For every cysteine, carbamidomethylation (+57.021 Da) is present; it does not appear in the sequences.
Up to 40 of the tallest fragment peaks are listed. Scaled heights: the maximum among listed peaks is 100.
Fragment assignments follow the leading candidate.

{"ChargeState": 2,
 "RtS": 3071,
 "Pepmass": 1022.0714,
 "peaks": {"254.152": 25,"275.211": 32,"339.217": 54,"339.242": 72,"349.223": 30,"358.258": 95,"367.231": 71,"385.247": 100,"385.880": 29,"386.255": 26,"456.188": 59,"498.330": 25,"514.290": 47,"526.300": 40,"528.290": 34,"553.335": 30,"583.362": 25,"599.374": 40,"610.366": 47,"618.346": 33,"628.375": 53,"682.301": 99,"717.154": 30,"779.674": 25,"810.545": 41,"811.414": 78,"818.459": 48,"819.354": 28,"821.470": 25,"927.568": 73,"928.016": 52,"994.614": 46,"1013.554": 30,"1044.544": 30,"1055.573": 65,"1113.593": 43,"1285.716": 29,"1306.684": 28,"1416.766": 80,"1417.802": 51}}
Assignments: y2 +KK at 275.211 | y5 +DDI at 618.346 | y7 +TV at 818.459 | y12 at 1416.766 | b4 at 385.247 | b5 +I at 498.330 | b9 at 1055.573 | y16-H2O^2 at 928.016 | b3-H2O at 254.152 | b4-H2O at 367.231 | p-NH3^2 at 1013.554
Ranking:
1) GLTLIELWEGLTVDDIKK (confidence 0.90)
Modifications: none
Formula: C94H155N21O29
Precursor mass error: -0.8 ppm
Observed mass: 2042.128 Da
Residues whose order the peaks leave open: G1-L4, L7-E9, G10-L11, T12-V13, D14-I16

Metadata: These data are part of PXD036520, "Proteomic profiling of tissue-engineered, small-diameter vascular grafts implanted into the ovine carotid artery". The sample analysed here came from Ovis aries. Protease used: trypsin. Tandem mass spectra were obtained on timsTOF Pro.